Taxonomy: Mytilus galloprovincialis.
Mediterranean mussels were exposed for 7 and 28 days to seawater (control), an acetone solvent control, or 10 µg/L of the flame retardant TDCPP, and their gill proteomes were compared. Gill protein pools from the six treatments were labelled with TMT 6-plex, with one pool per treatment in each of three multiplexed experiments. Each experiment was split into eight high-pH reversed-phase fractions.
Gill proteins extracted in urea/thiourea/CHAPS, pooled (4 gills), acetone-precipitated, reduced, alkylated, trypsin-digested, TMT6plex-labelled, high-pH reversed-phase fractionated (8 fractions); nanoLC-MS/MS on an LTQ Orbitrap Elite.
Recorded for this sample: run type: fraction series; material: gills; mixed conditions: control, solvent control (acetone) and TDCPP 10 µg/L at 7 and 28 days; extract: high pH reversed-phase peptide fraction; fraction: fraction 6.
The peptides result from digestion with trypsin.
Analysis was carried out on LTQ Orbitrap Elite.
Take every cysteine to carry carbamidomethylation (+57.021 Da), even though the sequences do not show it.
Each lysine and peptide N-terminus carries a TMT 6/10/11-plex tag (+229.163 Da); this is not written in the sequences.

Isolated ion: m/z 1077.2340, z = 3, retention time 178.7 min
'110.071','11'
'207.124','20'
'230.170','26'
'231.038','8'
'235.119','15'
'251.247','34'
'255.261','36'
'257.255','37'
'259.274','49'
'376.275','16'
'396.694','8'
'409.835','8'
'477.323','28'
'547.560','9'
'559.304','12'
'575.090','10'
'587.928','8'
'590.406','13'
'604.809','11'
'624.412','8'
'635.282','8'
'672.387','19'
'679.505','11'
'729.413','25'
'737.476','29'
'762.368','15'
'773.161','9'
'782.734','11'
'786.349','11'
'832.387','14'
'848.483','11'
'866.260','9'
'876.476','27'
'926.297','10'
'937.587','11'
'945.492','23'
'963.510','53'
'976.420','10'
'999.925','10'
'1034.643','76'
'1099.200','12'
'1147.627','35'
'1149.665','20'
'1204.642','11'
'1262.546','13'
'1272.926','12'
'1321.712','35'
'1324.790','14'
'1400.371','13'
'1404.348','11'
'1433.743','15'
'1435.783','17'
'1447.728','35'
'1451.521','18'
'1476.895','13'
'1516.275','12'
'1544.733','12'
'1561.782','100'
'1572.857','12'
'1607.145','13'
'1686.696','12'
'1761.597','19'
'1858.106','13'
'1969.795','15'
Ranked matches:
* GNTGLGFSIAGGADNPHIGDDPSIFITK (secure, 99%)
Mods: only the fixed ones
Calculated monoisotopic mass: 3228.6821 Da
Intensity explained: 54%
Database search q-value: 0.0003
Residues the ladder does not order: G1-G4, I9-A10, G12-D14, P16-I18, G19-D20, S23-I24
Fragment annotation:
'110.071','11' H immonium
'207.124','20' internal-PH-28
'230.170','26' tag ion
'231.038','8' ?
'235.119','15' internal-PH
'251.247','34' ?
'255.261','36' ?
'257.255','37' ?
'259.274','49' ?
'376.275','16' y_1
'396.694','8' ?
'409.835','8' ?
'477.323','28' y_2
'547.560','9' ?
'559.304','12' b_4
'575.090','10' ?
'587.928','8' ?
'590.406','13' y_3
'604.809','11' ?
'624.412','8' ?
'635.282','8' internal-PHIGDD
'672.387','19' b_5
'679.505','11' ?
'729.413','25' b_6
'737.476','29' y_4
'762.368','15' ?
'773.161','9' ?
'782.734','11' ?
'786.349','11' ?
'832.387','14' ?
'848.483','11' a_7
'866.260','9' ?
'876.476','27' b_7
'926.297','10' ?
'937.587','11' y_6
'945.492','23' b_8-18
'963.510','53' b_8
'976.420','10' ?
'999.925','10' ?
'1034.643','76' y_7
'1099.200','12' ?
'1147.627','35' b_10
'1149.665','20' y_8
'1204.642','11' b_11
'1262.546','13' ?
'1272.926','12' ?
'1321.712','35' y_10
'1324.790','14' ?
'1400.371','13' ?
'1404.348','11' ?
'1433.743','15' ?
'1435.783','17' ?
'1447.728','35' b_14
'1451.521','18' ?
'1476.895','13' ?
'1516.275','12' ?
'1544.733','12' b_15-17
'1561.782','100' b_15
'1572.857','12' ?
'1607.145','13' ?
'1686.696','12' ?
'1761.597','19' ?
'1858.106','13' ?
'1969.795','15' ?